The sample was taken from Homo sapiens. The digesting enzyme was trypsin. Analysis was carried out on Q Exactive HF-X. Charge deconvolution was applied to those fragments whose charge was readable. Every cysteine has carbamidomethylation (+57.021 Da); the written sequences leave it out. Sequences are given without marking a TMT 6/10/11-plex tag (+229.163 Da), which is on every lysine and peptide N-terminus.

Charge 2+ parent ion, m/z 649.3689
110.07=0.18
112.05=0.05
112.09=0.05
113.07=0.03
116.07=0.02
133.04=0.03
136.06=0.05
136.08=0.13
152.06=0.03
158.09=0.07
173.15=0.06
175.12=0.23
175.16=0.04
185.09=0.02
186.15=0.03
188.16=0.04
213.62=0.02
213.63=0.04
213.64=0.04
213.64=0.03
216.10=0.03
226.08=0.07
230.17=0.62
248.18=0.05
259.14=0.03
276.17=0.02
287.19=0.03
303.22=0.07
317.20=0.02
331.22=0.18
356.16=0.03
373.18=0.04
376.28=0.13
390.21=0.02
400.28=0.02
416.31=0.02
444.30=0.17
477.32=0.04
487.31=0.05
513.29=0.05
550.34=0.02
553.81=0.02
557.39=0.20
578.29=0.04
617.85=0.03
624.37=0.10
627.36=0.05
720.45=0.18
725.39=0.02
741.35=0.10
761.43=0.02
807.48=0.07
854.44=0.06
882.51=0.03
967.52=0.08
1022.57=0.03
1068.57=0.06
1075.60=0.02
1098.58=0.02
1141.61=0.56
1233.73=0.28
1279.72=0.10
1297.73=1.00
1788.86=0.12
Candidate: TLIYSTNTR, 0.99
Precursor error: -0.6 ppm; Matched intensity: 56%; Bonds covered: 8 of 8; Protein: Immunoglobulin lambda variable 8-61 (IGLV8-61, A0A075B6I0); Location: 72-80; Organism: Homo sapiens; Precursor neutral mass: 1296.723 Da; Order not fixed by the main ion series: none
Peak assignments: imm. R-NH3 (112.09); imm. Y (136.08); y1-NH3 (158.09); y1 (175.12); whole tag (230.17); y2-NH3 (259.14); y2 (276.17); a1 (303.22); b1 (331.22); y3-NH3 (373.18); y3 (390.21); a2 (416.31); b2 (444.30); b3 (557.39); y5 (578.29); b4 (720.45); y6 (741.35); b5 (807.48); y7 (854.44); y8 (967.52); b7 (1022.57); parent (1297.73)